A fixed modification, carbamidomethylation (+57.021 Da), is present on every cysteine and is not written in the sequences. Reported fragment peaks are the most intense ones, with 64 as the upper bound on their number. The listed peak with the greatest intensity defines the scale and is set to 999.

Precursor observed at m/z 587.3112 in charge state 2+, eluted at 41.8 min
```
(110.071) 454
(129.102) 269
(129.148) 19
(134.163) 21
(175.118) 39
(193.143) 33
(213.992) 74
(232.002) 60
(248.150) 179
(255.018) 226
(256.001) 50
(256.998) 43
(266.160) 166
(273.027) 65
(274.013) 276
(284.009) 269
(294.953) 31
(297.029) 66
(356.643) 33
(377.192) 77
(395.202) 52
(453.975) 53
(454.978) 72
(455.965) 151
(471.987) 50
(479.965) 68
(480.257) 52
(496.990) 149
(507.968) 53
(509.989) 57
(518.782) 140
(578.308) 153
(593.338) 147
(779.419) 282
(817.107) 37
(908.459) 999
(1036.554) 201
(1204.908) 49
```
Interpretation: HKEWLFASR (near certain)
Mods: none | Formula: C55H80N16O13 | Calculated monoisotopic mass: 1172.6091 Da | Intensity explained: 56% | Source protein: Vacuolar protein sorting-associated protein 18 homolog (VPS18, Q9P253) | Taxon: Homo sapiens | Observed mass: 1172.608 Da | Residues whose order the peaks leave open: F6-S8
What each peak is: y1 175.118; y4 480.257; y5 593.338; y6 779.419; y7 908.459; y8 1036.554; y8²⁺ 518.782; b2 266.160; b3 395.202; b2-H2O 248.150; b3-H2O 377.192; precursor-H2O²⁺ 578.308; imm. H 110.071

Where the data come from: The sample originates from Homo sapiens. The sample was digested using trypsin. Fragmentation technique: HCD.